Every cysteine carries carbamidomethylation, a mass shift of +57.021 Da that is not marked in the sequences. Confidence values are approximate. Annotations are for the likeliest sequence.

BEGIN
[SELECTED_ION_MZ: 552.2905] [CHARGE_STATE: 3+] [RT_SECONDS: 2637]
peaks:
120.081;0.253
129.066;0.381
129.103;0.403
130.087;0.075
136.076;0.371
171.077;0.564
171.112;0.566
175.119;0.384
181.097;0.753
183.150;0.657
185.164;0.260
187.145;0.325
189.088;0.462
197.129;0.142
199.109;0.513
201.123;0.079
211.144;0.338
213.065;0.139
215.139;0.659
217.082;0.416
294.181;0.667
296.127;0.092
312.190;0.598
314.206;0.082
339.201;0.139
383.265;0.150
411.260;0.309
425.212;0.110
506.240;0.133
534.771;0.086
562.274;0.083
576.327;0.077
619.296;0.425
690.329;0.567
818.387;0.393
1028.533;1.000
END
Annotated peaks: 175.119 [y1 +R]; 425.212 [y3 +SY]; 562.274 [y4 +H]; 619.296 [y5 +G]; 690.329 [y6 +A]; 818.387 [y7 +Q]; 1028.533 [y9 +PL]; 217.082 [b2 +TD]; 296.127 [b3-H2O]; 189.088 [a2]; 294.181 [internal-PTL-H2O]; 312.190 [internal-PTL]; 314.206 [internal-TLV]; 339.201 [internal-PLQ]; 411.260 [internal-PTLV]; 136.076 [immonium Y]
Assignment: TDPTLVPLQAGHSYR (0.99)
Mods: none
Error: +1.3 ppm
Backbone bonds with an ion: 8 of 14
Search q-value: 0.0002
Neutral mass: 1653.850 Da

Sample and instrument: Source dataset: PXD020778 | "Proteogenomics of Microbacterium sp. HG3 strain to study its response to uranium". Species: Microbacterium sp. Experimental condition: strain: HG3. The proteins underwent trypsin digestion. Mass spectrometer used: Q Exactive HF.